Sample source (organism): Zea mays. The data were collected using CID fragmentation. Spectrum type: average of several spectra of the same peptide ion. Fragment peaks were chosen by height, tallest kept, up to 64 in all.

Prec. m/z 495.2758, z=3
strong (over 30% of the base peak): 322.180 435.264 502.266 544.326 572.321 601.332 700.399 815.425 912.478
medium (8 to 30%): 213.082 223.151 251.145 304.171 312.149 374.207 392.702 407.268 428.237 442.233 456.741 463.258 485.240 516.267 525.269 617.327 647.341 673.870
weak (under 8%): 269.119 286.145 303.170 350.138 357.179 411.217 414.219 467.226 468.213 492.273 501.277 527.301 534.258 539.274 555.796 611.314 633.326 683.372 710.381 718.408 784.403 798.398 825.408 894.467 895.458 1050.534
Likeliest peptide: HLAIHPDVVQAQR
Posterior probability: 99%
Molecular formula: C65H106N22O18
Theoretical neutral mass: 1482.8055 Da
Intensity explained: 90%
Bond coverage: 11 of 12
Stretches of unproven order: Q12-R13
Identified fragments:
912.478: y8
601.332: y5
815.425: y7
700.399: y6
502.266: y4
435.264: b4
322.180: b3
544.326: a5
572.321: b5
392.702: b7++
407.268: a4
304.171: b3-H2O
251.145: b2
374.207: y3
456.741: y8++
525.269: y9++
673.870: y12++
312.149: PDV internal
485.240: y4-NH3
617.327: y11++
223.151: a2
213.082: PD internal
442.233: b8++
516.267: y9-H2O++
798.398: y7-NH3
411.217: PDVV internal
895.458: y8-NH3
303.170: y2
683.372: y6-NH3
784.403: b7
539.274: PDVVQ internal
357.179: y3-NH3
350.138: HPD internal
286.145: y2-NH3
894.467: y8-H2O
555.796: b10++